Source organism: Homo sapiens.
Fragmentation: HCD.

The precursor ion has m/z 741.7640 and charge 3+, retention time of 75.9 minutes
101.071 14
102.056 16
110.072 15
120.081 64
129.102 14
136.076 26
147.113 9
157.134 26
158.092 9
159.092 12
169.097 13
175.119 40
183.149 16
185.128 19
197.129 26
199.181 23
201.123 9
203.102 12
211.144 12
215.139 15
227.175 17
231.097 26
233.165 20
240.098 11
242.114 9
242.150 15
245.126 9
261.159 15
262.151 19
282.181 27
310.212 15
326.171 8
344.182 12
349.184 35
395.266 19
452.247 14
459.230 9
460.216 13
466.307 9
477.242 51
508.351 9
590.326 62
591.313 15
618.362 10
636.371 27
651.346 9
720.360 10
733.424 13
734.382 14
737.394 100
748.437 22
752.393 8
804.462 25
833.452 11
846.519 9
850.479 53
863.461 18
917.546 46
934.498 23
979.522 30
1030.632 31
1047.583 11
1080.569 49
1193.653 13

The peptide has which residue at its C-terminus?
Residue: arginine (R).

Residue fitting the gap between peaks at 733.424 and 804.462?
The gap is 71.038, which matches alanine (A), residue mass 71.037.

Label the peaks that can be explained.
175.119 is y1 +R; 262.151 is y2 +S; 349.184 is y3 +S; 477.242 is y4 +Q; 590.326 is y5 +L; 737.394 is y6 +F; 850.479 is y7 +I; 979.522 is y8 +E; 1080.569 is y9 +T; 1193.653 is y10 +I; 185.128 is b2 +AL; 242.150 is b3 +G; 636.371 is b7; 733.424 is b8 +P; 804.462 is b9 +A; 917.546 is b10 +L; 1030.632 is b11 +L; 158.092 is y1-NH3; 245.126 is y2-NH3; 459.230 is y4-H2O; 460.216 is y4-NH3; 833.452 is y7-NH3; 618.362 is b7-H2O; 157.134 is a2; 169.097 is int. PA; 183.149 is int. PI-CO; 197.129 is int. IT-H2O; 199.181 is int. LL-CO; 203.102 is int. TE-CO; 211.144 is int. PI; 215.139 is int. IT; 227.175 is int. LL; 231.097 is int. TE; 233.165 is int. IF-CO; 242.114 is int. GPS; 261.159 is int. IF; 282.181 is int. IPA; 326.171 is int. ITE-H2O; 344.182 is int. ITE; 395.266 is int. IPAL; 508.351 is int. PALLI; 101.071 is Imm-Q; 102.056 is Imm-E; 120.081 is Imm-F

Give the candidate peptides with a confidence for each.
ALGPSPIPALLITEIFLQSSR
Match confidence: secure, 99%

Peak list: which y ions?
y1, y2, y3, y4, y5, y6, y7, y8, y9 and y10.

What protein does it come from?
Solute carrier family 2, facilitated glucose transporter member 5 (SLC2A5, P22732), residues 388 to 408.

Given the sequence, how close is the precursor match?
The theoretical value, m/z 741.7631, yields a relative error of +1.2 ppm.

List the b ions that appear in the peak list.
b2, b3, b7, b8, b9, b10 and b11.